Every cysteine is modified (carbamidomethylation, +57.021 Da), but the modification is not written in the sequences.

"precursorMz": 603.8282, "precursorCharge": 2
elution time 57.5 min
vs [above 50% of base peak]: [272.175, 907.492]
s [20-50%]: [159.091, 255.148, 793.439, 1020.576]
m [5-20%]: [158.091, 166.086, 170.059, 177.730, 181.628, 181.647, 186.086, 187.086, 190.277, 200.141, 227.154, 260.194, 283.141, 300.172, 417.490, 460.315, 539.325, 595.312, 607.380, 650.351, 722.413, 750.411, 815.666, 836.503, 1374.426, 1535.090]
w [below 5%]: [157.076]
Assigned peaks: {"y_8": 907.492, "a_2": 272.175, "y_9": 1020.576, "imm W": 159.091, "y_7": 793.439, "y_5": 607.380, "y_6": 722.413, "b_2": 300.172, "int(NA)": 186.086, "y_4": 460.315, "p-NH3²⁺": 595.312, "int(NA-CO)": 158.091, "y_2": 260.194}
Candidate: WINADFSLLK [99%]
Modifications: none
Chemical formula: C58H87N13O15
Precursor mass error: -2.2 ppm
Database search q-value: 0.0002

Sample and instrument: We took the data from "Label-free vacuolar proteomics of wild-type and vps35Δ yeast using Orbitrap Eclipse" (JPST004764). The sample comes from Saccharomyces cerevisiae. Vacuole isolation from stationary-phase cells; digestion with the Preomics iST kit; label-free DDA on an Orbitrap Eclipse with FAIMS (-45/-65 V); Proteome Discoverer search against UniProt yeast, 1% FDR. Conditions of this sample: strain: BY4741; material: isolated vacuoles; genotype: wild type; time: stationary phase. Digestion enzyme: trypsin. Spectra were recorded on Orbitrap Eclipse using HCD fragmentation.